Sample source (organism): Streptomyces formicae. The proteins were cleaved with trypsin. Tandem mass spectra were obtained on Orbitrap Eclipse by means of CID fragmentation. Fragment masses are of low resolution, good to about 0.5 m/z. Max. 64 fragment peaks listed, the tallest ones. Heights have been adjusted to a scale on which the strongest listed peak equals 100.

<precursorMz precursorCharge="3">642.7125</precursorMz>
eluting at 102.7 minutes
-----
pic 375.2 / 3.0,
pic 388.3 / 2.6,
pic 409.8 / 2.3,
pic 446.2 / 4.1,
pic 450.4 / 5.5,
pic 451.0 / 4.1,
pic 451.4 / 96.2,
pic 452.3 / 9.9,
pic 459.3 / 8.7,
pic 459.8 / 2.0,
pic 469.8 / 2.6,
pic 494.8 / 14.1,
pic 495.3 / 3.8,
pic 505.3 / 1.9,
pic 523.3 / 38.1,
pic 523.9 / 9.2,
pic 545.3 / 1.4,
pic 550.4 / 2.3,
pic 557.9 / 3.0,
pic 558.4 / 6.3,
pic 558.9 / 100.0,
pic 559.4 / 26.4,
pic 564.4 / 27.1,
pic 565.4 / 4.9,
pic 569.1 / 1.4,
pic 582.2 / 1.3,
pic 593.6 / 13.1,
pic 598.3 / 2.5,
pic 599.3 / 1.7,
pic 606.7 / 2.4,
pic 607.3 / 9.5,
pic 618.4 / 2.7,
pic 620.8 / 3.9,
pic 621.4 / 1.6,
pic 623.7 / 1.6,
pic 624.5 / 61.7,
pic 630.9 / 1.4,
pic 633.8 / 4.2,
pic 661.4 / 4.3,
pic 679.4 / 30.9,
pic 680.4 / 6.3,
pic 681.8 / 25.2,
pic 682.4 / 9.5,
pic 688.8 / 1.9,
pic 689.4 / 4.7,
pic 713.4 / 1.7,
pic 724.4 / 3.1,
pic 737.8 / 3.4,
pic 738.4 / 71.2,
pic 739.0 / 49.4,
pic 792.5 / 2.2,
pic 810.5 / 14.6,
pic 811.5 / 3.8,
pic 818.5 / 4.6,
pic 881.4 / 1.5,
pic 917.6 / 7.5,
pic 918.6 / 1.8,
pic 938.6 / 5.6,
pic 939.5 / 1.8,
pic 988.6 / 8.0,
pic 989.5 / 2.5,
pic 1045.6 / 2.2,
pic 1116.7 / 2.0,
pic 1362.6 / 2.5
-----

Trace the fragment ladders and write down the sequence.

The precursor ion (m/z 642.7125, charge 3+) has a neutral mass of 1925.116 Da.

y series | from C-terminus | start H2O + H+ (19.018):
y1 451.4: +432.4 = K(+304.21)
y2 564.4: +113.0 = L/I
y3 679.4: +115.0 = D
y4 810.5: +131.1 = M
y? 938.6: +128.1 = a gap (could be Q, or A + G, in either order)
From the final y ion to the whole peptide (MH+): 987.5 = an unread stretch

Series: b; read from: N-terminus; start: a proton (1.007):
b2 505.3: +504.3 = a gap (could be A + E, or L/I + S, or T + V, after taking off the terminal +304.21, in either order)
b3 618.4: +113.1 = L/I
b4 689.4: +71.0 = A
b5 818.5: +129.1 = E
b6 917.6: +99.1 = V
b7 988.6: +71.0 = A
b8 1045.6: +57.0 = G
b9 1116.7: +71.1 = A
b11 1362.6: +245.9 = a gap (could be D + M, or F + V, or M(+15.99) + V, in either order)
Interval from the last b ion to the full peptide (MH+ less H2O): 545.5 = a gap (could be K(+304.21) + L/I, in either order)

The steps fix [gap 504.3]LAEVAGAMDLK(tmtpro), where a mass stands for residues that they leave open. Read L as L or I.

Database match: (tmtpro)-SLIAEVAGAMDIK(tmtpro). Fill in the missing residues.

504.3 Da is (tmtpro)-SL, whose residues add up to 504.323.
Peptide mass: 1925.115 Da (calculated).

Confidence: 0.99
Peak assignments: 450.4 is b6-H2O^2+; 451.4 is y1; 452.3 is y1 M+1; 459.3 is b6^2+; 469.8 is y6^2+; 494.8 is b7^2+; 505.3 is b2; 523.3 is b8^2+; 558.9 is b9^2+; 564.4 is y2; 565.4 is y2 M+1; 618.4 is b3; 624.5 is b10^2+; 679.4 is y3; 680.4 is y3 M+1; 681.8 is b11^2+; 689.4 is b4; 738.4 is b12^2+; 792.5 is y4-H2O; 810.5 is y4; 811.5 is y4 M+1; 818.5 is b5; 917.6 is b6; 918.6 is b6 M+1; 938.6 is y6; 939.5 is y6 M+1; 988.6 is b7; 989.5 is b7 M+1; 1045.6 is b8; 1116.7 is b9; 1362.6 is b11